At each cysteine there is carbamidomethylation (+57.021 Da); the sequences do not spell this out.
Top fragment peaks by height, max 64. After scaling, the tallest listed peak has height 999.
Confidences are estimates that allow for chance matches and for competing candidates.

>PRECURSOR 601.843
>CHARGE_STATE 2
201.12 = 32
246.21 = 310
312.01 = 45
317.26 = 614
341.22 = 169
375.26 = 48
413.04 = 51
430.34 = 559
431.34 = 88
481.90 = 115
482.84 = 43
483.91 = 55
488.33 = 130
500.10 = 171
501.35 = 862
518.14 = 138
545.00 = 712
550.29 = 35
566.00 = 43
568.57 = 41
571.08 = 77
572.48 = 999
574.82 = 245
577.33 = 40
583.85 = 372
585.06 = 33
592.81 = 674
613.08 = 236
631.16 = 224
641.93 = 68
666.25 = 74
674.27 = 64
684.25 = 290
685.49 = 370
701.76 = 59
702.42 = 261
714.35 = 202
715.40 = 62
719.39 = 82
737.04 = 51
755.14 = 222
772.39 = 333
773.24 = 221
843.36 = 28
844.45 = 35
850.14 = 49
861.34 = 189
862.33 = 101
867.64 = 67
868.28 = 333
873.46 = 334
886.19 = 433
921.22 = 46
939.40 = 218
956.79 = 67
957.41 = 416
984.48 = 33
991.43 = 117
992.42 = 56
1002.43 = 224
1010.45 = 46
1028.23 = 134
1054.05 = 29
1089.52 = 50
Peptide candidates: {"LSETSLAALAAR": "99%"}
PTMs: none; Formula: C51H91N15O18; Intensity explained: 58%; Backbone bonds with an ion: 10 of 11; Protein: Uncharacterized protein (OsI_29657, A2YWE5); Precursor neutral mass: 1201.671 Da; Residues whose order the peaks leave open: A11-R12
Fragment annotation: [(246.21, "y2"), (317.26, "y3"), (430.34, "y4"), (501.35, "y5"), (572.48, "y6"), (685.49, "y7"), (772.39, "y8"), (873.46, "y9"), (1002.43, "y10"), (1089.52, "y11"), (201.12, "b2"), (518.14, "b5"), (631.16, "b6"), (702.42, "b7"), (957.41, "b10"), (984.48, "y10-18"), (312.01, "b3-18"), (500.10, "b5-18"), (684.25, "b7-18"), (939.40, "b10-18"), (1010.45, "b11-18"), (674.27, "a7"), (592.81, "precursor-18^2")]

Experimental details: Species of origin: Oryza sativa. The sample: material: undifferentiated cultured cells; extract: tryptic digest; fraction: IEF fraction 4. Enzymatic digestion was performed using trypsin. Analysis was carried out on LTQ Orbitrap. Fragment masses are of low resolution, good to about 0.5 m/z.